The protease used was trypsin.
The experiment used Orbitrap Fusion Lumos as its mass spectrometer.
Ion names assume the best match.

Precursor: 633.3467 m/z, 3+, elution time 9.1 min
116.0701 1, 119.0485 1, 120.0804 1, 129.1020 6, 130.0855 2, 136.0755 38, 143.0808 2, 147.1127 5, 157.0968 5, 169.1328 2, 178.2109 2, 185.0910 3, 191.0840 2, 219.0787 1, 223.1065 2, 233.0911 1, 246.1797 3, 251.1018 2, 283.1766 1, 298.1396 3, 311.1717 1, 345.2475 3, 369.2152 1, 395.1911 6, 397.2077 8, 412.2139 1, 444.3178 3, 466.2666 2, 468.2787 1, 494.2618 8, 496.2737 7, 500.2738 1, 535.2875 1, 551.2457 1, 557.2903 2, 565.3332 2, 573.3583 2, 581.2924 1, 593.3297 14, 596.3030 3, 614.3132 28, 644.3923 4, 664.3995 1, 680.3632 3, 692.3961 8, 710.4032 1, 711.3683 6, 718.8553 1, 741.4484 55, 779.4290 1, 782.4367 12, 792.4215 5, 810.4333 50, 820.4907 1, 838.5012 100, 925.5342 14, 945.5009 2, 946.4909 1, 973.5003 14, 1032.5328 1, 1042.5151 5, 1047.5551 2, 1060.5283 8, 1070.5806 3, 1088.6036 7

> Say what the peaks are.
147.1127 (y1 +K); 246.1797 (y2 +V); 345.2475 (y3 +V); 444.3178 (y4 +V); 573.3583 (y5 +E); 644.3923 (y6 +A); 741.4484 (y7 +P); 838.5012 (y8 +P); 925.5342 (y9 +S); 1088.6036 (y10 +Y); 500.2738 (b4); 557.2903 (b5 +G); 614.3132 (b6 +G); 711.3683 (b7 +P); 810.4333 (b8 +V); 973.5003 (b9 +Y); 1060.5283 (b10 +S); 129.1020 (y1-18); 130.0855 (y1-17); 820.4907 (y8-18); 1070.5806 (y10-18); 596.3030 (b6-18); 792.4215 (b8-18); 397.2077 (b8-17^2); 1042.5151 (b10-18); 718.8553 (b14-18^2); 782.4367 (a8); 945.5009 (a9); 1032.5328 (a10); 157.0968 (internal SP-28); 185.0910 (internal SP); 223.1065 (internal YS-28); 233.0911 (internal YS-18); 251.1018 (internal YS); 298.1396 (internal PAE); 311.1717 (internal GGPV); 395.1911 (internal PPAE); 494.2618 (internal PPAEV); 496.2737 (internal PAEVV); 593.3297 (internal PPAEVV); 136.0755 (immonium Y)

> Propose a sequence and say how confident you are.
KLEEGGPVYSPPAEVVVK
Conf.: 0.99